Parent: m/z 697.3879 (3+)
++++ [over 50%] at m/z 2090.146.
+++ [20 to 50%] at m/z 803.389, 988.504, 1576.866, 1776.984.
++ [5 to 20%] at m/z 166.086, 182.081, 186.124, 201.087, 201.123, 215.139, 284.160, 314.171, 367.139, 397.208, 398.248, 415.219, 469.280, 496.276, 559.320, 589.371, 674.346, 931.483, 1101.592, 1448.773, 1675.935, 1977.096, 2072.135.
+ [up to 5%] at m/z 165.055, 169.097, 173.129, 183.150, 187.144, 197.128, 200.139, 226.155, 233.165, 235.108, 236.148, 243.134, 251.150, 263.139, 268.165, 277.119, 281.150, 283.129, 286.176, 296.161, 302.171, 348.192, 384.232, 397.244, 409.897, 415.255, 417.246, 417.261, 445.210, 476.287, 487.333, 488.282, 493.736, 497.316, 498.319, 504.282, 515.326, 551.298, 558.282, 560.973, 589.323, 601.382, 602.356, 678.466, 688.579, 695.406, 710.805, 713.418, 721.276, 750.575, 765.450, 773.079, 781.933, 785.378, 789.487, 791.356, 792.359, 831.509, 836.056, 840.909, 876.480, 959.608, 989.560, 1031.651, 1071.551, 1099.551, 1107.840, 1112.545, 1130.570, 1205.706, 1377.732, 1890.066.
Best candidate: [+42.0106]-ASLTVKAYLLGKEDAAREI
Estimated confidence: secure
Modifications: acetylation on the N-terminus | Mass error: -0.0 ppm | Explained intensity: 68% | Bonds covered: 16 of 18 | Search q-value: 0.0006
Peaks accounted for: int. SL-CO = 173.129 | int. GK = 186.124 | int. LT-CO = 187.144 | int. LT-H2O = 197.128 | int. KA = 200.139 | b2 = 201.087 | int. SL = 201.123 | int. LT = 215.139 | int. AY = 235.108 | y2-H2O = 243.134 | int. SLT-H2O = 284.160 | a3 = 286.176 | b3-H2O = 296.161 | int. SLT = 302.171 | b3 = 314.171 | int. AYL = 348.192 | b4-H2O = 397.208 | b4 = 415.219 | y3 = 417.246 | int. KAYL = 476.287 | y4 = 488.282 | b5-H2O = 496.276 | y10 2+ = 551.298 | y5 = 559.320 | y6 = 674.346 | b7-H2O = 695.406 | b7 = 713.418 | y7-H2O = 785.378 | y7 = 803.389 | b8 = 876.480 | y8 = 931.483 | y9 = 988.504 | b9 = 989.560 | y10 = 1101.592 | y12 = 1377.732 | y13 = 1448.773 | y14 = 1576.866 | y15 = 1675.935 | y16 = 1776.984 | y17 = 1890.066 | y18 = 1977.096 | parent = 2090.146

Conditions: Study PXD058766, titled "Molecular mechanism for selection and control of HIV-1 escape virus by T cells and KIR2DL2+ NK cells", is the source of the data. The study's record names Homo sapiens and Human immunodeficiency virus 1. Recorded for this sample: strain: CD4.221-C*12:02; material: B lymphoblastoid cells; treatment: HIV-1 NL4-3 PolV472A infection; genotype: virus Pol V472A mutant; time: 3 days post infection; extract: HLA class I peptides (W6/32 immunoprecipitation); fraction: even fraction pool. No protease was added before measurement. Source instrument: Q Exactive HF.